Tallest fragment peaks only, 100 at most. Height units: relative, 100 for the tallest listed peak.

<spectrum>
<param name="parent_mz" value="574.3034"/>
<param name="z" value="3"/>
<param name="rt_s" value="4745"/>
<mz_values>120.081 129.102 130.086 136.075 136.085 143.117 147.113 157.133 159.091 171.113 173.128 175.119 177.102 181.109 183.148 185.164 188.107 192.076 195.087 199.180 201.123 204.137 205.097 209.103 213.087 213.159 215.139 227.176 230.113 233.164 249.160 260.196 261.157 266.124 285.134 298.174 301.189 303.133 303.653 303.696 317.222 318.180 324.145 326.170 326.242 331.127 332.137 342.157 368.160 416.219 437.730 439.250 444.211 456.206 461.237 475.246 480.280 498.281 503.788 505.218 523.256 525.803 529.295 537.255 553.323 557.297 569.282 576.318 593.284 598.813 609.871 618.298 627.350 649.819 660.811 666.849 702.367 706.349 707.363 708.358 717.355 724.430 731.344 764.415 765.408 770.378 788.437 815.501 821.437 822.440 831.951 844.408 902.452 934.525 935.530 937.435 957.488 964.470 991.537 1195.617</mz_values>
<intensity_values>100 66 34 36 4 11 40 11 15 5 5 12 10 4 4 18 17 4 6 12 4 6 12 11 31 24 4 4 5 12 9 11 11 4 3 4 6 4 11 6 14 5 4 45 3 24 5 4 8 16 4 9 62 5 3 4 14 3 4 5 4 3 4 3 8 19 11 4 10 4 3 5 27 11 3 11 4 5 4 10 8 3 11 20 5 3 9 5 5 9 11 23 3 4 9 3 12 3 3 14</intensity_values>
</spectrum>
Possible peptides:
  LGFAHGFNIHFGYIK (0.99)
Formula: C85H117N21O18
Precursor error: -0.1 ppm
Protein: Ketol-acid reductoisomerase (NADP(+)) (ilvC, Q8DW43)
Residues: 104-118
Termini: one end was not made by the enzyme
Fragment matches: imm. F at 120.081; y1-H2O at 129.102; y1-NH3 at 130.086; imm. Y at 136.075; a2 at 143.117; y1 at 147.113; b2 at 171.113; y2 at 260.196; AHG internal at 266.124; b3 at 318.180; HGF internal at 342.157; FGY internal at 368.160; y7²⁺ at 439.250; y4 at 480.280; HFGY internal at 505.218; y5 at 627.350; b12²⁺ at 649.819; y11²⁺ at 666.849; y12²⁺ at 702.367; b13²⁺ at 731.344; y6 at 764.415; b8 at 844.408; b9 at 957.488; y8 at 991.537; y10 at 1195.617

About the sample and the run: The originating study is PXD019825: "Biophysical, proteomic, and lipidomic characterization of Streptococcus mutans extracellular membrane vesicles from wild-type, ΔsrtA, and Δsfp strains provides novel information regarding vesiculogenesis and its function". Origin (species): Streptococcus mutans serotype C. Recorded for this sample: material: cytoplasmic membrane; medium: Terleckyj defined medium; genotype: wild type. Proteins were digested with trypsin. Spectra from Q Exactive HF.